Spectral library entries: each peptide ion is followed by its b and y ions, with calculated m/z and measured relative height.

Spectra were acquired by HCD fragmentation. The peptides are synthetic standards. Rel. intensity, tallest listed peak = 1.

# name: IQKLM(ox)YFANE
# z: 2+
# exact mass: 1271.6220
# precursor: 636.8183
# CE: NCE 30
148.0604|0.36 y1
242.1499|0.84 b2
262.1034|1.00 y2
333.1405|0.22 y3
370.2449|0.09 b3
397.2175|0.07 b6²⁺
470.7517|0.12 b7²⁺
480.2089|0.13 y4
483.3289|0.19 b4
506.2702|0.04 b8²⁺
630.3643|0.23 b5
643.2722|0.09 y5
793.4277|0.21 b6
940.4961|0.16 b7
1011.5332|0.25 b8
1031.4867|0.37 y8
1159.5452|0.12 y9
//

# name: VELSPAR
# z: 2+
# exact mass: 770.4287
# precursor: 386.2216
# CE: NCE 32
175.1190|0.19 y1
215.6241|0.03 y4²⁺
229.1183|0.34 b2
246.1561|0.02 y2
343.2088|0.24 y3
430.2408|0.42 y4
543.3250|1.00 y5
672.3675|0.43 y6
//

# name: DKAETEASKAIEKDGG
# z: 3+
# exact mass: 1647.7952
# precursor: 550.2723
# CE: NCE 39
133.0608|0.30 y2
244.1292|0.60 b2
248.0877|0.13 y3
315.1663|0.32 b3
373.1718|0.30 b7²⁺
376.1827|1.00 y4
409.2243|0.16 y8²⁺
444.2089|0.18 b4
452.7404|0.10 y9²⁺
488.2589|0.13 y10²⁺
505.2253|0.80 y5
516.2538|0.07 b10²⁺
545.2566|0.10 b5
552.7802|0.05 y11²⁺
603.3041|0.37 y12²⁺
618.3093|0.49 y6
637.3171|0.11 b12²⁺
667.8253|0.16 y13²⁺
674.2991|0.12 b6
689.3464|0.77 y7
701.3646|0.06 b13²⁺
703.3439|0.38 y14²⁺
745.3363|0.07 b7
817.4414|0.21 y8
904.4734|0.23 y9
975.5106|0.15 y10
1205.6008|0.11 y12
//

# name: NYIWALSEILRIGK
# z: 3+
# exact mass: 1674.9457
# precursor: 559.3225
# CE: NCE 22
278.1135|0.28 b2
391.1976|0.17 b3
458.2847|0.03 y8²⁺
514.8268|0.06 y9²⁺
550.3453|0.17 y10²⁺
586.4035|0.01 y5
643.3850|0.88 y11²⁺
699.9270|1.00 y12²⁺
781.4587|0.06 y13²⁺
915.5622|0.02 y8
//

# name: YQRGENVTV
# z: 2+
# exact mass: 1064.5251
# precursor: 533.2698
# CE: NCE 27
118.0863|0.09 y1
219.1339|0.72 y2
292.1292|0.03 b2
318.2024|0.02 y3
374.6723|0.11 b6²⁺
424.2065|0.24 b7²⁺
448.2303|0.03 b3
451.7382|0.04 y8²⁺
474.7303|0.49 b8²⁺
634.2944|0.08 b5
748.3373|0.31 b6
774.4105|0.04 y7
847.4057|1.00 b7
902.4690|0.01 y8
948.4534|0.19 b8
//

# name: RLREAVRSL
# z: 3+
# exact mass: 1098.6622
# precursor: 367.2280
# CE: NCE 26
132.1019|0.29 y1
213.6504|0.61 b3²⁺
219.1339|0.36 y2
270.1924|0.29 b2
273.1739|0.05 y5²⁺
278.1717|0.52 b4²⁺
313.6903|0.21 b5²⁺
363.2245|0.46 b6²⁺
375.2350|0.52 y3
415.7458|0.27 y7²⁺
441.2750|0.11 b7²⁺
472.2878|0.84 y8²⁺
474.3035|0.96 y4
545.3406|1.00 y5
674.3832|0.61 y6
//

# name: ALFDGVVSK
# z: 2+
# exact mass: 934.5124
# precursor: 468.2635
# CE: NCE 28
147.1128|0.05 y1
185.1284|0.25 b2
234.1448|0.09 y2
333.2133|0.11 y3
376.2029|0.07 y7²⁺
432.7449|0.03 y8²⁺
489.3031|0.18 y5
604.3301|0.32 y6
751.3985|1.00 y7
864.4825|0.04 y8
//

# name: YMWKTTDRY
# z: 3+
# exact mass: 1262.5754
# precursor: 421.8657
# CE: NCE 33
182.0812|0.05 y1
295.1111|0.02 b2
338.1823|0.22 y2
392.2034|0.13 y6²⁺
453.2092|0.10 y3
485.2431|0.10 y7²⁺
541.7581|0.02 b8²⁺
550.7633|0.06 y8²⁺
554.2569|0.27 y4
655.3046|1.00 y5
783.3995|0.51 y6
969.4789|0.07 y7
//

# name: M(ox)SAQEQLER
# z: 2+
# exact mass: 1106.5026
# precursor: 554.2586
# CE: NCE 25
175.1190|0.27 y1
235.0747|0.95 b2
304.1616|0.35 y2
306.1118|0.40 b3
401.7063|0.06 y6²⁺
417.2456|0.31 y3
434.1704|0.22 b4
437.2249|0.09 y7²⁺
563.2130|0.12 b5
674.3468|0.81 y5
691.2715|0.08 b6
802.4053|1.00 y6
804.3557|0.11 b7
873.4424|0.95 y7
933.3982|0.09 b8
960.4745|0.37 y8
//

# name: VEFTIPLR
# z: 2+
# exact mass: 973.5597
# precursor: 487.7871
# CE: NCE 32
175.1190|0.10 y1
229.1183|0.48 b2
249.6736|0.01 y4²⁺
376.1867|0.02 b3
385.2558|0.43 y3
477.2344|0.02 b4
498.3398|0.18 y4
599.3875|0.38 y5
746.4559|1.00 y6
875.4985|0.16 y7
//

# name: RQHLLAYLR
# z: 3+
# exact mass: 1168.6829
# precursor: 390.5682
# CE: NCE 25
175.1190|0.08 y1
211.6166|0.18 b3²⁺
268.1586|0.43 b4²⁺
285.1670|0.05 b2
288.2030|0.04 y2
318.1974|0.02 y5²⁺
324.7007|0.18 b5²⁺
360.2192|0.07 b6²⁺
374.7394|0.02 y6²⁺
422.2259|1.00 b3
443.2689|0.02 y7²⁺
451.2664|0.20 y3
522.3035|0.85 y4
535.3099|0.30 b4
635.3875|0.63 y5
648.3940|0.01 b5
719.4311|0.02 b6
748.4716|0.08 y6
//

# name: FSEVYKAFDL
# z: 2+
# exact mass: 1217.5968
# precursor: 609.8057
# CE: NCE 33
132.1019|0.34 y1
235.1077|1.00 b2
247.1288|0.38 y2
364.1503|0.26 b3
593.3293|0.46 y5
756.3926|0.79 y6
825.4141|0.18 b7
855.4611|0.38 y7
984.5037|0.19 y8
1071.5356|0.24 y9
1087.5095|0.13 b9
//

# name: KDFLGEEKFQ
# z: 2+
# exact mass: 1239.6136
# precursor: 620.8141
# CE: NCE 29
147.0764|1.00 y1
244.1292|0.63 b2
294.1448|0.81 y2
369.1768|0.04 y6²⁺
391.1976|0.33 b3
422.2398|0.33 y3
474.2453|0.02 b8²⁺
504.2816|0.43 b4
547.7795|0.44 b9²⁺
551.2824|0.27 y4
561.3031|0.06 b5
680.3250|0.12 y5
690.3457|0.20 b6
737.3464|0.99 y6
819.3883|0.30 b7
850.4305|0.33 y7
947.4833|0.46 b8
997.4989|0.43 y8
1094.5516|0.30 b9
1112.5259|0.37 y9
//